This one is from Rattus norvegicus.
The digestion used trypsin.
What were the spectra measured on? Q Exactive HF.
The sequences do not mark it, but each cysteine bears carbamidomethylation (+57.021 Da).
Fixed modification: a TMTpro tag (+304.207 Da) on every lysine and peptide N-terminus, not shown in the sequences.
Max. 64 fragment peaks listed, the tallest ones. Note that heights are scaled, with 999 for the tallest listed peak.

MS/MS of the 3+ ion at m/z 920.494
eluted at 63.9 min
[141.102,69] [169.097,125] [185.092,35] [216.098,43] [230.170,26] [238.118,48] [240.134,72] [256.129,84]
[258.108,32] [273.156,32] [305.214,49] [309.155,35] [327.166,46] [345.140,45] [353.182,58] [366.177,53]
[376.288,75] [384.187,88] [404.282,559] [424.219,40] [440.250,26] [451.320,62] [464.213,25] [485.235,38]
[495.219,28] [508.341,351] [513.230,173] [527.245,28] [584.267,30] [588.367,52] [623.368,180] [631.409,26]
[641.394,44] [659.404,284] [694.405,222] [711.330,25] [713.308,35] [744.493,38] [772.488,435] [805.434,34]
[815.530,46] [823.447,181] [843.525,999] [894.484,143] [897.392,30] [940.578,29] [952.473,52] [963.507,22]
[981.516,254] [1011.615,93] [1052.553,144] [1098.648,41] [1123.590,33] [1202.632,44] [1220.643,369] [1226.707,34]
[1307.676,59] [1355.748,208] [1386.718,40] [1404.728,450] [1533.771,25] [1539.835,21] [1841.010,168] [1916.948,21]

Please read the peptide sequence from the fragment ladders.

The neutral mass calculated from the precursor m/z 920.494 and charge 3+ is 2758.460 Da.

The y ladder begins at 19.018 (water plus a proton) and is read from the C-terminus:
y1 451.320: +432.302 = K(+304.21)
y2 508.341: +57.021 = G
y3 623.368: +115.027 = D
y4 694.405: +71.037 = A
y5 823.447: +129.042 = E
y6 894.484: +71.037 = A
y7 981.516: +87.032 = S
y8 1052.553: +71.037 = A
y9 1123.590: +71.037 = A
y10 1220.643: +97.053 = P
y11 1307.676: +87.033 = S
y12 1404.728: +97.052 = P
y13 1533.771: +129.043 = E
y ion 1916.948: +383.177 = a gap (residues unknown)
Last y ion to MH+: 842.52 = a gap (residues unknown)

Reading the b ions from the N-terminus, with a proton (1.007) as the start:
b1 404.282: +403.275 = V with the terminal +304.21
b3 588.367: +184.085 = maybe P + S; order not shown
b4 659.404: +71.037 = A
b5 772.488: +113.084 = L/I
b6 843.525: +71.037 = A
b7 940.578: +97.053 = P
b8 1011.615: +71.037 = A
b9 1098.648: +87.033 = S
b10 1226.707: +128.059 = Q
b11 1355.748: +129.041 = E
b13 1539.835: +184.087 = maybe P + S; order not shown

Sequence with mass gaps: V(184.085 Da)ALAPASQEPSPAASAEADGK. L stands for leucine or isoleucine, which have the same mass.

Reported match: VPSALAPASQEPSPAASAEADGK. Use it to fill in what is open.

The gap of 184.085 is PS, calculated 184.085.
The whole peptide comes to 2758.463 Da, against 2758.460 measured.

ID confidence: 99%
Ion assignments: y1 at 451.32; y2 at 508.34; y3 at 623.37; y4 at 694.41; y5 at 823.45; y6 at 894.48; y7 at 981.52; y8 at 1052.55; y9 at 1123.59; y10 at 1220.64; y11 at 1307.68; y12 at 1404.73; y13 at 1533.77; y17 at 1916.95; b1 at 404.28; b3 at 588.37; b4 at 659.40; b5 at 772.49; b6 at 843.53; b7 at 940.58; b8 at 1011.62; b9 at 1098.65; b10 at 1226.71; b11 at 1355.75; b13 at 1539.84; y5-H2O at 805.43; y7-H2O at 963.51; y10-H2O at 1202.63; y12-H2O at 1386.72; b4-H2O at 641.39; a1 at 376.29; a4 at 631.41; a5 at 744.49; a6 at 815.53; int. AP-CO at 141.10; int. AP at 169.10; int. PS at 185.09; int. SQ at 216.10; int. PSA-H2O at 238.12; int. APA at 240.13; int. PSA at 256.13; int. QE at 258.11; int. APAS at 327.17; int. SQE at 345.14; int. PSPA at 353.18; int. PASQ at 384.19; int. PSPAA at 424.22; int. PSALA at 440.25; int. PASQE at 513.23; int. PAASAE at 527.25; tag ion at 305.21